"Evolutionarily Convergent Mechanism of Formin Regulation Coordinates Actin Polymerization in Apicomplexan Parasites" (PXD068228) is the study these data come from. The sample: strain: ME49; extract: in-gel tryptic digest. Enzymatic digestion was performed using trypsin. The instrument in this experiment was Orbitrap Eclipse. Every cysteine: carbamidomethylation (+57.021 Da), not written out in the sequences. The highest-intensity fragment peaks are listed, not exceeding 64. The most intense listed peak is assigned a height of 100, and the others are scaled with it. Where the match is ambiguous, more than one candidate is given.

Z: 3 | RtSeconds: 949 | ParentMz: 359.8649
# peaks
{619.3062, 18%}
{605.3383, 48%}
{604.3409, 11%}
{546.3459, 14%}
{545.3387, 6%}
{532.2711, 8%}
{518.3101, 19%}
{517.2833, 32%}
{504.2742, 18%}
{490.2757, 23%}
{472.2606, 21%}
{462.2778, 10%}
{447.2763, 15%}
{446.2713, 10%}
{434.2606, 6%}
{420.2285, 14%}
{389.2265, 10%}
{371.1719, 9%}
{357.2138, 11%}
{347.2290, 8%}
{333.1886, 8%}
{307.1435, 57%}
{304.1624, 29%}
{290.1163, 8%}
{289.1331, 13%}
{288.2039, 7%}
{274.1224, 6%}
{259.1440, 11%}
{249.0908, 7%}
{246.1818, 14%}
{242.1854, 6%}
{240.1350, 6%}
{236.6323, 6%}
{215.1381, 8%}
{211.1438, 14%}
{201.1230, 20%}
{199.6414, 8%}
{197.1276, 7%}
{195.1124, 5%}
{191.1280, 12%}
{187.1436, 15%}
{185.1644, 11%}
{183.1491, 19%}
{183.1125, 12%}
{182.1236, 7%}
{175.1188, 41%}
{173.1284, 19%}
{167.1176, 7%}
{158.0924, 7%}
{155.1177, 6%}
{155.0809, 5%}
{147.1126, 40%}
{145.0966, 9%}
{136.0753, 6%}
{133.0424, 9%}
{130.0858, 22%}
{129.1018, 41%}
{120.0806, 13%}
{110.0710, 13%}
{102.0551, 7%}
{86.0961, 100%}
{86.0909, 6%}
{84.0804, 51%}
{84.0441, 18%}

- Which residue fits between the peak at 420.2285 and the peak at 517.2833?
  A residue mass of 97.0528, that of proline (P), matches the observed gap of 97.0548.

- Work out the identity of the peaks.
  {"imm K-17": 84.0804, "imm L/I": 86.0961, "y1-18": 129.1018, "y1-17": 130.0858, "imm C(cam)": 133.0424, "y1": 147.1126, "b3^2+": 195.1124, "b4-18^2+": 236.6323, "b2": 242.1854, "y4^2+": 259.1440, "y2-18": 289.1331, "y2-17": 290.1163, "y2": 307.1435, "int(PLC)": 371.1719, "b3": 389.2265, "y3": 420.2285, "a4": 462.2778, "b4-18": 472.2606, "b4": 490.2757, "y4": 517.2833}

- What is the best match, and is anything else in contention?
  KIM[+15.9949]TAPLCK [99%]